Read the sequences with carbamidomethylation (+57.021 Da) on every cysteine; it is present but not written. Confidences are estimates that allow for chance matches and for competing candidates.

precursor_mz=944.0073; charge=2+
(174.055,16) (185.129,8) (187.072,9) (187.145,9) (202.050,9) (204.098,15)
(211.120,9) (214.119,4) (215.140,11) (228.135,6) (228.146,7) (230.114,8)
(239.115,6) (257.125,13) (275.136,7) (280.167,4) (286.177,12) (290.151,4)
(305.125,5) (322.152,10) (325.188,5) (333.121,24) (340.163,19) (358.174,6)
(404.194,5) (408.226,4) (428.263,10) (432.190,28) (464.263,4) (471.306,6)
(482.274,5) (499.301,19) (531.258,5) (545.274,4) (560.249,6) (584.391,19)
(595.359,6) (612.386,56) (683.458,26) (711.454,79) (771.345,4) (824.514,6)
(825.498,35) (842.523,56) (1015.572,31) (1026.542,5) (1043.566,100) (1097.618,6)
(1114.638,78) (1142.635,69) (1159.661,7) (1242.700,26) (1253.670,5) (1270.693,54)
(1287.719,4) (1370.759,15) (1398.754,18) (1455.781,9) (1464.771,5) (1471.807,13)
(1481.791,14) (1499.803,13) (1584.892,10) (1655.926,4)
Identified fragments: 1043.57 (b9); 711.45 (b7); 1114.64 (a10); 1142.64 (b10); 612.39 (b6); 1270.69 (b11); 825.50 (b8); 1015.57 (a9); 432.19 (internal VNW[Dioxidation]); 683.46 (a7); 1242.70 (a11); 333.12 (internal NW[Dioxidation]); 499.30 (b5); 340.16 (internal QQT-18); 584.39 (a6); 1398.75 (b12); 1370.76 (a12); 204.10 (y2); 1481.79 (b13-18); 257.13 (y3-18); 1499.80 (b13); 1471.81 (a13); 286.18 (internal TAL); 215.14 (internal TL); 428.26 (b4); 211.12 (b2-17); 187.07 (y2-17); 187.15 (internal TL-28); 185.13 (internal AL); 230.11 (internal QT); 275.14 (y3); 228.15 (b2); 471.31 (a5); 228.14 (internal VQ); 560.25 (internal NW[Dioxidation]VQ); 595.36 (b6-17); 358.17 (internal QQT); 1026.54 (b9-17); 1253.67 (b11-17); 531.26 (internal VNW[Dioxidation]V); 305.13 (internal NW[Dioxidation]-28); 482.27 (b5-17); 545.27 (internal LVNW[Dioxidation]); 214.12 (internal VN)
Potential peptides: {"ARVTALVNW[Dioxidation]VQQTLAAN": "90%"}
PTMs: dioxidation on W9
Chemical formula: C82H135N25O26
Calculated monoisotopic mass: 1886.0010 Da
Matched intensity: 84%
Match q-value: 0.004
Observed mass: 1886.000 Da
Order taken from the database: A1-R2, V3-T4, A16-N17

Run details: Sampled organism(s): Caenorhabditis elegans. The enzyme used for digestion was chymotrypsin.